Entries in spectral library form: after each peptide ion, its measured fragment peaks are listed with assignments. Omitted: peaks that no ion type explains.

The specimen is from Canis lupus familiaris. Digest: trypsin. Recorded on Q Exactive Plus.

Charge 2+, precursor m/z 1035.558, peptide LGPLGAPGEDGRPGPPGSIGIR
155.081  7% (int(GP))
175.119  36% (y1)
226.119  5% (int(GAP))
268.165  14% (b3)
325.186  5% (int(GPLG))
339.202  4% (int(PLGA))
345.226  4% (y3)
399.151  6% (int(PGED))
481.315  14% (a6)
509.310  21% (b6)
582.335  100% (y12^2+)
639.852  11% (y13^2+)
772.895  10% (y16-NH3^2+)
781.410  16% (y16^2+)
796.471  7% (y8)
808.415  4% (y17-NH3^2+)
816.935  5% (y17^2+)
845.436  5% (y18^2+)
907.443  16% (b10)
933.526  4% (y10-NH3)
942.002  3% (y20-NH3^2+)
950.539  55% (y10)
979.018  7% (y21^2+)
1026.559  29% (precursor-H2O^2+)
1027.047  37% (precursor-NH3^2+)
1089.604  3% (y11-NH3)
1120.577  21% (b12)
1163.665  34% (y12)
1261.670  4% (y13-NH3)
1274.656  6% (b14)
1278.677  3% (y13)
1544.786  40% (y16-NH3)
1561.820  4% (y16)
1672.838  9% (y18-NH3)
1895.998  9% (b21)
Assignment confidence: 99%

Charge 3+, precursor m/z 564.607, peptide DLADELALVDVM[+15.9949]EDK
147.113  10% (y1)
157.133  7% (int(LA-CO))
159.076  9% (int(AD-CO))
185.129  9% (int(LA))
187.072  18% (int(AD))
187.108  13% (int(VD-CO))
201.123  100% (a2)
215.103  12% (int(VD))
215.140  5% (int(EL-CO))
229.118  27% (b2)
243.134  7% (int(EL))
245.077  21% (int(DE))
262.140  17% (y2)
277.085  8% (int(M[+15.9949]E))
300.157  17% (b3)
314.171  7% (int(ELA))
316.114  19% (int(ADE))
328.188  4% (int(LVD))
358.160  15% (int(DEL))
362.137  7% (int(DVM[+15.9949]))
391.180  11% (y3)
392.112  9% (int(M[+15.9949]ED))
415.183  9% (b4)
429.197  15% (int(LADE))
474.220  16% (y8-NH3^2+)
538.217  19% (y4)
544.226  12% (b5)
573.287  17% (y5-CH4SO)
637.286  17% (y5)
657.310  8% (b6)
688.314  33% (y12-NH3^2+)
728.349  10% (b7)
752.312  48% (y6)
787.382  22% (y7-CH4SO)
851.384  20% (y7)
900.463  6% (y8-CH4SO)
964.463  8% (y8)
971.503  6% (y9-CH4SO)
1035.496  7% (y9)
Assignment confidence: 99%